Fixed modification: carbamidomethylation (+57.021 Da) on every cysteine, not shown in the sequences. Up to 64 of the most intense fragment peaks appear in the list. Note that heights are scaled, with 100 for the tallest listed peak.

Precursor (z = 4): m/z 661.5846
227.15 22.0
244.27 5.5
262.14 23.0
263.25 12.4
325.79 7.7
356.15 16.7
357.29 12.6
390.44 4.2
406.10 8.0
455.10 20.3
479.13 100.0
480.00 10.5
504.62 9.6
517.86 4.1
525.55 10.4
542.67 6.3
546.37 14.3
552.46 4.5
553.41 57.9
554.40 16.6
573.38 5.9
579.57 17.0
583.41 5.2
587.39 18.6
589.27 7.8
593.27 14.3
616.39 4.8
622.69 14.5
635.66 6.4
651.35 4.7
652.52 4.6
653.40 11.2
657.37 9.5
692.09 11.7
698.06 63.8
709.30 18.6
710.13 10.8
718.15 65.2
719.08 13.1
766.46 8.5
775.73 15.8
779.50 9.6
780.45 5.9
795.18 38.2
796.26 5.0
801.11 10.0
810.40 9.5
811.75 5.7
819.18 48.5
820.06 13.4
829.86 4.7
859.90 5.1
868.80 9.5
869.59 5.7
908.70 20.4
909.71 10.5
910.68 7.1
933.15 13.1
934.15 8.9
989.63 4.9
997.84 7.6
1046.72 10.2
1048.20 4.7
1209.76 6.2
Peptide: SRIPVPEEVSDPAYETSRRPDSR [0.99]
Modified residues: none
Elemental formula: C111H179N35O40
Precursor mass error: +1.7 ppm
Matched intensity: 68%
Bonds covered: 10 of 22
Order not fixed by the main ion series: S1-R2, I3-V5, P12-Y14, E15-D21, S22-R23
Peaks accounted for: 479.13 (y12 3+); 718.15 (y12 2+); 698.06 (y18 3+); 553.41 (b5); 819.18 (y14 2+); 795.18 (b21 3+); 262.14 (y2); 227.15 (b2-NH3); 908.70 (b8); 455.10 (b8 2+); 579.57 (y15 3+); 554.40 (b5 isotope); 775.73 (y13 2+); 622.69 (y16 3+); 546.37 (y14 3+); 933.15 (y16 2+); 909.71 (b8 isotope); 801.11 (y21 3+); 504.62 (b9 2+); 779.50 (b7); 657.37 (precursor-H2O 4+); 868.80 (y15 2+); 766.46 (y13-H2O 2+); 325.79 (b6 2+); 997.84 (y17 2+); 1209.76 (b11); 780.45 (b7 isotope); 989.63 (b9-H2O); 552.46 (y9 2+); 390.44 (b7 2+)

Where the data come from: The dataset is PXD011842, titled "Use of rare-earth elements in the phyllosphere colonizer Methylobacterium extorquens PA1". Sample organism: Methylorubrum extorquens PA1. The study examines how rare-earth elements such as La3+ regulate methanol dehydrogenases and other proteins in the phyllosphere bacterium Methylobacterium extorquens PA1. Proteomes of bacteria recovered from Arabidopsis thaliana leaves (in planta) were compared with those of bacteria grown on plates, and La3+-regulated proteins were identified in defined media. Sample conditions: strain: PA1; material: bacterial cells. Digest: trypsin. Spectra from Orbitrap Fusion, fragmentation method HCD. MS2 resolution: low (0.5 m/z tolerance).